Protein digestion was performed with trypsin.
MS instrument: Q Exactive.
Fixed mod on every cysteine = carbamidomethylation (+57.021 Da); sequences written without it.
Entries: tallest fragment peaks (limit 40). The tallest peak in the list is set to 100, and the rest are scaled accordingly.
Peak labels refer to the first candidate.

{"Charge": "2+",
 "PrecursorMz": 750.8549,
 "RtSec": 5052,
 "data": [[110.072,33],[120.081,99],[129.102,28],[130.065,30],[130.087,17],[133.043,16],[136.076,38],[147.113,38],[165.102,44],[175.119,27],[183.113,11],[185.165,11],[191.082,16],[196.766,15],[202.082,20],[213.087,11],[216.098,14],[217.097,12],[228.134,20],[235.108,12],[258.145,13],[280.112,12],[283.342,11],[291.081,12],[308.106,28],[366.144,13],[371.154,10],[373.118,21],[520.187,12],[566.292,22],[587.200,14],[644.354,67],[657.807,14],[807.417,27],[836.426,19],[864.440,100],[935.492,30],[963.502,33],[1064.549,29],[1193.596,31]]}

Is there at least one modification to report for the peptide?
No reportable modification.

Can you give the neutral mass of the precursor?
It is 1499.695 Da, since (m/z − 1.00728) × 2 gives that value.

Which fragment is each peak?
  175.119 y1
  644.354 y5
  807.417 y6
  864.440 y7
  963.502 y8
  1064.549 y9
  1193.596 y10
  308.106 b2
  520.187 b4-H2O
  280.112 a2
  258.145 TVG internal
  120.081 imm. F
  133.043 imm. C(cam)
  136.076 imm. Y

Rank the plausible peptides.
FCETVGYPCLVR - confident, 99%